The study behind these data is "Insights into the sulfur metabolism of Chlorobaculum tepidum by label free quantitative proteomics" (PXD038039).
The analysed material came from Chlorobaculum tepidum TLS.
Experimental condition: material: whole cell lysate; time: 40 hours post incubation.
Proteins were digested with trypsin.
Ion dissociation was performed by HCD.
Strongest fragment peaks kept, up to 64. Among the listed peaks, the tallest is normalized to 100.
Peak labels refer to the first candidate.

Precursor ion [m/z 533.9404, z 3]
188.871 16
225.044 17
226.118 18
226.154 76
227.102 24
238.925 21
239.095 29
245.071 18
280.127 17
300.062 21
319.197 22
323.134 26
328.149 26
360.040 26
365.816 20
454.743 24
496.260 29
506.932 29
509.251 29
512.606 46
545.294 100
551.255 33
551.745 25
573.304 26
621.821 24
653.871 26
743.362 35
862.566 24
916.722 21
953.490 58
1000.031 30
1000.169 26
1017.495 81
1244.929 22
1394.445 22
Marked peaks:
m/z 319.197: y3 +TAK
m/z 545.294: y5 +PE
m/z 1017.495: y9
m/z 509.251: y9^2
m/z 573.304: y10^2 +K
m/z 621.821: y11^2 +P
m/z 454.743: b8^2
m/z 743.362: y7-CH4SO
m/z 953.490: y9-CH4SO
m/z 512.606: precursor-CH4SO^3
m/z 328.149: int PET
Call: NDKPKPIDM(+15.99)PETAK
How sure: 0.90
Molecular formula: C68H114N18O24S | Cleavages seen: 6 of 13 | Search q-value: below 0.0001 | Taxon: Chlorobaculum tepidum | Residues the ladder does not order: N1-K3, P6-D8, P10-E11, T12-K14